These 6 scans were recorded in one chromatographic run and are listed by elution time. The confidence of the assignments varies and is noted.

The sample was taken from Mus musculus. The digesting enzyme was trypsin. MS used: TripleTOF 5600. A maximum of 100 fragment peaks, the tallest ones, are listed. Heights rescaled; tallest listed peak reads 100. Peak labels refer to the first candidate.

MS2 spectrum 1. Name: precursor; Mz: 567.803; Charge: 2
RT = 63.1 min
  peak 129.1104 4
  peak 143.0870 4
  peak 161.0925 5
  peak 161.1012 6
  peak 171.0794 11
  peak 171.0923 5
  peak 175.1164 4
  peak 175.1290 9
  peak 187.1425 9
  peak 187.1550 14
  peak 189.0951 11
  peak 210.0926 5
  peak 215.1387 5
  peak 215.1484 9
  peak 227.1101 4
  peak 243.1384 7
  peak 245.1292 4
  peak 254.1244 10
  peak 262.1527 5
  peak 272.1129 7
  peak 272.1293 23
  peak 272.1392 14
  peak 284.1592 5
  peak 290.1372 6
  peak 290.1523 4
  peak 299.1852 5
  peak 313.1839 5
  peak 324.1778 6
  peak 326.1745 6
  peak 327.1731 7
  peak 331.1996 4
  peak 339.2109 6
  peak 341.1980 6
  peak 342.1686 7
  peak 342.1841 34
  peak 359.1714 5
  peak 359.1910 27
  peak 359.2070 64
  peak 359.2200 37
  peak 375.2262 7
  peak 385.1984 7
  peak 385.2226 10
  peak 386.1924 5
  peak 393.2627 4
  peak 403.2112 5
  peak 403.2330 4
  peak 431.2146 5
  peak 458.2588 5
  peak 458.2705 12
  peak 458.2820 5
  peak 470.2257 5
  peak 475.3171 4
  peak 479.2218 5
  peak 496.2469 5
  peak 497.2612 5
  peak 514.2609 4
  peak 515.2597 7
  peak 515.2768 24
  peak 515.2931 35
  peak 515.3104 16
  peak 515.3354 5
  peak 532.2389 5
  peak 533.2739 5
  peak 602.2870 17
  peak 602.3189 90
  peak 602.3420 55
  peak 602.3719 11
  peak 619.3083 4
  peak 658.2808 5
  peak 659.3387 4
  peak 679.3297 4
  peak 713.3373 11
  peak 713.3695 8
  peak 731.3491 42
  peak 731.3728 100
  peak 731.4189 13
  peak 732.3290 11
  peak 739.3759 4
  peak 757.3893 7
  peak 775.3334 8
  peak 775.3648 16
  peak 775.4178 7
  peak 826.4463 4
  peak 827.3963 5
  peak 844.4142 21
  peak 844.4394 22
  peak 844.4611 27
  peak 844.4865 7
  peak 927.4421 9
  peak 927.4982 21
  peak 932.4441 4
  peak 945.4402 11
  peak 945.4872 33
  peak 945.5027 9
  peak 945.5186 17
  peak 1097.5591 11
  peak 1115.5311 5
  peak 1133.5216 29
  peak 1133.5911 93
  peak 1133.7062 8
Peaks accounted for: 175.1164: y_1 +R; 458.2705: y_4 +VSP; 515.2931: y_5 +G; 602.3189: y_6 +S; 359.2070: b_3 +RTT; 533.2739: b_5 +SS; 341.1980: b_3-H2O; 515.2597: b_5-H2O; 602.2870: b_6-H2O
Candidate: RTTSSSGVSPR
Confidence in the match: 0.90
Chemical formula: C44H79N17O18 | Matched intensity: 18% | Backbone bonds with an ion: 5 of 10 | Order not shown by the fragments: R1-T3, V8-P10

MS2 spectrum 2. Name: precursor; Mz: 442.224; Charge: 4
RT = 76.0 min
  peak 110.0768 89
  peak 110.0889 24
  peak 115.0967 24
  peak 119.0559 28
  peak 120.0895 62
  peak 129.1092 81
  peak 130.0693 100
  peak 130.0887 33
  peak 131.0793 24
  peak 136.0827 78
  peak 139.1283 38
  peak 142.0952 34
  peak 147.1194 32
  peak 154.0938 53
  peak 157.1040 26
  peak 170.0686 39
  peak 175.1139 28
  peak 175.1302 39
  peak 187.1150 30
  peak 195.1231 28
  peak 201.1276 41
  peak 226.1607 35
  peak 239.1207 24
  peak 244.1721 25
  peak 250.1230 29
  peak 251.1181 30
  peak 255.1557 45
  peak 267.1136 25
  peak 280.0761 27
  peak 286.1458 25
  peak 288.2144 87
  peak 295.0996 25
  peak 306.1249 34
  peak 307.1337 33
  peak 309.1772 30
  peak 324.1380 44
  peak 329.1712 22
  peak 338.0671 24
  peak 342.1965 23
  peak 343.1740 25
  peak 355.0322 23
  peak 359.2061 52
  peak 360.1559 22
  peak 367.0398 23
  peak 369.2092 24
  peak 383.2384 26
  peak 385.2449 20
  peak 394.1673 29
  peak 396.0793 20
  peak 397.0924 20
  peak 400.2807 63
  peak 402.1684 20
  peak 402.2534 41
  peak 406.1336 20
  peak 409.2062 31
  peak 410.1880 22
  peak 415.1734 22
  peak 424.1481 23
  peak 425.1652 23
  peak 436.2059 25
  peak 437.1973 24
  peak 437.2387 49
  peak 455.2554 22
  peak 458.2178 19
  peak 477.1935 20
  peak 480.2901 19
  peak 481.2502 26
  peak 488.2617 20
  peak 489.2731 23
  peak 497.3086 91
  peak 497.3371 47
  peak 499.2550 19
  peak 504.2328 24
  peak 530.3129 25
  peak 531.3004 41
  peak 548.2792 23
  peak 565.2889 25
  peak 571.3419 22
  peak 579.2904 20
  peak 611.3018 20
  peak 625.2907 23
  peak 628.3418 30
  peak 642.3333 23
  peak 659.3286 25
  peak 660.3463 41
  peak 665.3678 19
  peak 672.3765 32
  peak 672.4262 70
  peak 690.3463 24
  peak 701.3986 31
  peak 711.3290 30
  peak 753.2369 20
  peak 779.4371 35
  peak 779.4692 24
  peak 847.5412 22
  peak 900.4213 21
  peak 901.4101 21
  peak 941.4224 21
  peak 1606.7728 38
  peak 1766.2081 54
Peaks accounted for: 131.0793: y_2 2+ +NK; 286.1458: y_4 2+ +YF; 343.1740: b_3 +ARD; 660.3463: b_6 +AVF; 130.0887: y_1-NH3; 642.3333: b_6-H2O
Candidate: ARDAVFYTDRYFNK
Confidence in the match: 0.90
Chemical formula: C81H116N22O23 | Matched intensity: 5% | Backbone bonds with an ion: 4 of 13 | Order not shown by the fragments: A1-D3, A4-F6, Y7-R10, Y11-F12, N13-K14

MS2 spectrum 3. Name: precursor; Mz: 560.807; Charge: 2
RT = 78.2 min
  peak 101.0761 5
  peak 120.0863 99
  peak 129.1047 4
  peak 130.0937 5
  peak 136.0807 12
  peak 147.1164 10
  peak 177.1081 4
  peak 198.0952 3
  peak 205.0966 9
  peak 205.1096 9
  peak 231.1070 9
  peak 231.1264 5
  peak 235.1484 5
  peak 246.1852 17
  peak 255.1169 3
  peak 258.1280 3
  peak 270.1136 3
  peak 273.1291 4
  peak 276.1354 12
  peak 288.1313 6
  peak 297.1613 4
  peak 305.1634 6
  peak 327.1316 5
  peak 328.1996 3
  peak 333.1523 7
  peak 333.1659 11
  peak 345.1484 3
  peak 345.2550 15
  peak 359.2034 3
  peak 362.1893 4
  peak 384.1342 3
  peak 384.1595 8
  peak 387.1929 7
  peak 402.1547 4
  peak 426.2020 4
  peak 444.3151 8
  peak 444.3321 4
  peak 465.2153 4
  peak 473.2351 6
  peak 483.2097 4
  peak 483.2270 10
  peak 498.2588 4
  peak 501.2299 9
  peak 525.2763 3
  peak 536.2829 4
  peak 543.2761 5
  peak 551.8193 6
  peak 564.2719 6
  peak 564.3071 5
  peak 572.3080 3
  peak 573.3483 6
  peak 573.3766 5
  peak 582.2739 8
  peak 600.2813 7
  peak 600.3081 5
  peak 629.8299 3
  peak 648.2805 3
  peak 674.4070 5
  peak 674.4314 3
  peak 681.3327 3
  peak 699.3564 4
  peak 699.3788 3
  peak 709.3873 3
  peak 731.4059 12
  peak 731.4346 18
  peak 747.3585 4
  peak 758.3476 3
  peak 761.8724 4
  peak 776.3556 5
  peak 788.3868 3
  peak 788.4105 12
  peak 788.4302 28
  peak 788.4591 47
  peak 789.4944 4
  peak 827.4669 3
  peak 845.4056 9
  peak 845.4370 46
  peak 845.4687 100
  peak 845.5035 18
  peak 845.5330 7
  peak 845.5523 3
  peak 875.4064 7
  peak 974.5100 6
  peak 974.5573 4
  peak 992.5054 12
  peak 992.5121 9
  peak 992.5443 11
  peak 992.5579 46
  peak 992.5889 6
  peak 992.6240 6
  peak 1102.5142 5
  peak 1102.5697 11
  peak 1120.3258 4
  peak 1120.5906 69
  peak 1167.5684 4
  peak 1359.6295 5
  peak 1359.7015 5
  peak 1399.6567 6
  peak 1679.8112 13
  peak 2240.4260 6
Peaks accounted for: 731.4346: y_7; 788.4591: y_8 +G; 845.4687: y_9 +G; 276.1354: b_2 +M(+15.99)K; 333.1523: b_3 +G; 788.4302: b_8; 827.4669: y_9-H2O; 258.1280: b_2-H2O; 305.1634: a_3
Candidate: M(+15.99)KGGVSVLSAR
Confidence in the match: 0.90
Chemical formula: C46H85N15O15S | Matched intensity: 22% | Backbone bonds with an ion: 4 of 10 | Order not shown by the fragments: M1-K2, V5-L8, S9-R11

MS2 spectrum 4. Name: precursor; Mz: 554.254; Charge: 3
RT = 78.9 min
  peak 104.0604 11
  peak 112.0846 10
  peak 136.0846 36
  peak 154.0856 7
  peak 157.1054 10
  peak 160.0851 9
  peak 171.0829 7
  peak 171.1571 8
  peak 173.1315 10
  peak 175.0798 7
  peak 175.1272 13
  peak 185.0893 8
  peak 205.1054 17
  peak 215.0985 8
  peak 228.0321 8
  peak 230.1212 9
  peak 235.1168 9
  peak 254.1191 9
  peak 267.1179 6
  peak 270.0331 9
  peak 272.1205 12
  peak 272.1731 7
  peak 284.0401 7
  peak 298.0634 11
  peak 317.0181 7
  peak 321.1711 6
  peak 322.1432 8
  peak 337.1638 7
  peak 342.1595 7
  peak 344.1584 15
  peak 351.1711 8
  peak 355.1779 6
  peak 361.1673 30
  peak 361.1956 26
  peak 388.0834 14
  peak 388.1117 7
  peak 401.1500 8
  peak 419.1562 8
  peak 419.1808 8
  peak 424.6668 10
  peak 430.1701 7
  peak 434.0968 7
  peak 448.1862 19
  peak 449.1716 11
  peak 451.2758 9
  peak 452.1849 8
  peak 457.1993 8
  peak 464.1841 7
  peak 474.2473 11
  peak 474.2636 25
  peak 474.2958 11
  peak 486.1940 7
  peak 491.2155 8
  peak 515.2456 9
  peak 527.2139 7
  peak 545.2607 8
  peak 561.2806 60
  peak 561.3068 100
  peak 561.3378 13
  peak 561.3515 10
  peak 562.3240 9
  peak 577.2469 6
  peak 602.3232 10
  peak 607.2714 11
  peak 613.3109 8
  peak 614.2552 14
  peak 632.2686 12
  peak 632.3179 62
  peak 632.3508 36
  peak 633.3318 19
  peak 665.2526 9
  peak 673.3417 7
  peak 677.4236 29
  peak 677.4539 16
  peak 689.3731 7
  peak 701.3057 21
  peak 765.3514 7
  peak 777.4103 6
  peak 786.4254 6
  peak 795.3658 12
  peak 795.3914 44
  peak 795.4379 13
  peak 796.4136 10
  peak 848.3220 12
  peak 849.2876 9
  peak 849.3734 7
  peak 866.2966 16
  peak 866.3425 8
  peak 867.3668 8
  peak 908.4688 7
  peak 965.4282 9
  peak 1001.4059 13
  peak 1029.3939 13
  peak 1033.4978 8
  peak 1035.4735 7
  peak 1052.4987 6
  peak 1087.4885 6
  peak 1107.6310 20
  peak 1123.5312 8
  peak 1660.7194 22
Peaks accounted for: 474.2636: y_4; 561.3068: y_5 +S; 795.3914: y_7 +YA; 515.2456: y_9 2+ +SM(+15.99); 607.2714: y_11 2+ +PS; 765.3514: y_14 2+ +TQS; 448.1862: b_4; 632.2686: b_6 +PS; 866.3425: b_8 +SM(+15.99); 1029.3939: b_9 +Y; 344.1584: y_3-NH3; 1052.4987: y_10-CH4SO; 430.1701: b_4-H2O; 614.2552: b_6-H2O; 701.3057: b_7-H2O; 848.3220: b_8-H2O; 1001.4059: a_9; 1660.7194: p; 419.1562: int PSSM(+15.99)
Candidate: MTQSPSSM(+15.99)YASLGER
Confidence in the match: 0.99
Chemical formula: C67H109N19O26S2 | Matched intensity: 28% | Backbone bonds with an ion: 7 of 14 | Order not shown by the fragments: T2-S4, P5-S6, S7-M8, L12-R15

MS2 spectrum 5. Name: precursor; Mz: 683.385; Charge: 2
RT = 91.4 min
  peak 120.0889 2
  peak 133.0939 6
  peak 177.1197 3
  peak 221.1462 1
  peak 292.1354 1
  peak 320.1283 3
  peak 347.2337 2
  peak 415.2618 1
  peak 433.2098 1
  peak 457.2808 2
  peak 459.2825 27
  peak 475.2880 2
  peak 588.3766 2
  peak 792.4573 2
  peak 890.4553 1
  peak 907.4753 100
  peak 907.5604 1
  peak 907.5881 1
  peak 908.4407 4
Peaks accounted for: -
Candidate: no peptide assigned

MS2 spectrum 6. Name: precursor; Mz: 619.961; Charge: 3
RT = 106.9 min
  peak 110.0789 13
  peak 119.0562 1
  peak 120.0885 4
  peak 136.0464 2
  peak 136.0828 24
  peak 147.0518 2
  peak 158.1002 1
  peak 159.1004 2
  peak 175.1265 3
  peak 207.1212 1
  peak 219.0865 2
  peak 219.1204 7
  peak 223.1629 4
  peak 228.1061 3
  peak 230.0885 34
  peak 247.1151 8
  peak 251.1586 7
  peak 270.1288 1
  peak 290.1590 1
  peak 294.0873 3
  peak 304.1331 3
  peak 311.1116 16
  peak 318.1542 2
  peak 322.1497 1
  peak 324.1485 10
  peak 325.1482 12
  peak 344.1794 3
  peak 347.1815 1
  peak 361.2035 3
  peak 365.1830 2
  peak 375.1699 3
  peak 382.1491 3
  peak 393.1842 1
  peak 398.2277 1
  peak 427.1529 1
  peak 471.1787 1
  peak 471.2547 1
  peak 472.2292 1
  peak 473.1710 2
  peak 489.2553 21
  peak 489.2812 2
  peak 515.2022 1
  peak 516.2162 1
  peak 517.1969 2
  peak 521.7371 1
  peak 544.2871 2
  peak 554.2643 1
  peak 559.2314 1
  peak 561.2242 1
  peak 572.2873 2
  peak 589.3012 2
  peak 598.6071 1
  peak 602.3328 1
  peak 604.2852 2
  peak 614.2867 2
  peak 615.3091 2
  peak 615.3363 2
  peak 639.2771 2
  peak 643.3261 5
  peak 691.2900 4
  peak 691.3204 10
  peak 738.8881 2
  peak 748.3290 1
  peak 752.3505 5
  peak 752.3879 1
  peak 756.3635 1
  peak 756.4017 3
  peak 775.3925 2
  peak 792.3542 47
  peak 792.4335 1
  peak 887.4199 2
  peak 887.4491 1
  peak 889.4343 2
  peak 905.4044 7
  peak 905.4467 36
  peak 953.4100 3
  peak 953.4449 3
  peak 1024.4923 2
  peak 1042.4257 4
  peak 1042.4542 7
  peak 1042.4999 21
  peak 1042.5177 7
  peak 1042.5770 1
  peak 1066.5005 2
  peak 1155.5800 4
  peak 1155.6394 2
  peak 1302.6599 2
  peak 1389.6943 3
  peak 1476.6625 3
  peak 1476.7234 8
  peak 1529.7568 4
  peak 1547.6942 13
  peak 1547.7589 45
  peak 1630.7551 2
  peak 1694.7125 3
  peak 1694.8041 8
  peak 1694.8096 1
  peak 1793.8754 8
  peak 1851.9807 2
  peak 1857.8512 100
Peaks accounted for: 361.2035: y_2 +WR; 489.2553: y_3 +Q; 604.2852: y_4 +D; 691.3204: y_5 +S; 792.3542: y_6 +T; 905.4467: y_7 +L; 1042.4999: y_8 +H; 1155.5800: y_9 +L; 1302.6599: y_10 +F; 1389.6943: y_11 +S; 1476.7234: y_12 +S; 1547.7589: y_13 +A; 1694.8041: y_14 +M(+15.99); 311.1116: b_2 +YM(+15.99); 382.1491: b_3 +A; 953.4100: b_8; 1066.5005: b_9 +L; 472.2292: y_3-NH3; 887.4491: y_7-H2O; 1024.4923: y_8-H2O; 643.3261: y_10-NH3 2+; 1529.7568: y_13-H2O; 639.2771: b_6-CH4SO; 614.2867: p-NH3 3+; 1857.8512: p
Candidate: YM(+15.99)ASSFLHLTSDQWR
Confidence in the match: 0.99
Chemical formula: C83H120N22O25S | Matched intensity: 56% | Backbone bonds with an ion: 13 of 14 | Order not shown by the fragments: W14-R15